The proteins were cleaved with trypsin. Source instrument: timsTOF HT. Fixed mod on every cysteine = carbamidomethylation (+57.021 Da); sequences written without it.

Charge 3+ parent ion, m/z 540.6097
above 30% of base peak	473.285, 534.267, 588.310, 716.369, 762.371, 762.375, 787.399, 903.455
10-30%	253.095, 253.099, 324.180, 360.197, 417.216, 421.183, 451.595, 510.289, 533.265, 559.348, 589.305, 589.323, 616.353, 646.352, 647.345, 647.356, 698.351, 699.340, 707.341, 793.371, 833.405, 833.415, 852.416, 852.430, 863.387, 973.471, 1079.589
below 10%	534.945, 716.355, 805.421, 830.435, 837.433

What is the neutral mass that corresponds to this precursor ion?
It comes to 1618.807 Da, via (m/z − 1.00728) × 3.

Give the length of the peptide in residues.
16 amino acid residues.

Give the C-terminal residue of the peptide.
That is arginine (R).

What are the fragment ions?
253.095 -> b2; 324.180 -> b6^2; 360.197 -> y4; 417.216 -> b8^2; 421.183 -> b4; 473.285 -> y5; 510.289 -> internal-PALLD; 534.267 -> b5; 588.310 -> y6; 647.356 -> b6; 698.351 -> y7-H2O; 699.340 -> y7-NH3; 716.369 -> y7; 762.375 -> b7; 787.399 -> y8; 805.421 -> a8; 833.415 -> b8; 973.471 -> y10

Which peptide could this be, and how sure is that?
1. HDPALLDAAQDLGAGR (high)

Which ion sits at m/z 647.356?
For m/z 647.356, the assignment is b6: the first 6 residues (HDPALL), charge 1+.

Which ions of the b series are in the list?
b2, b4, b5, b6, b7 and b8.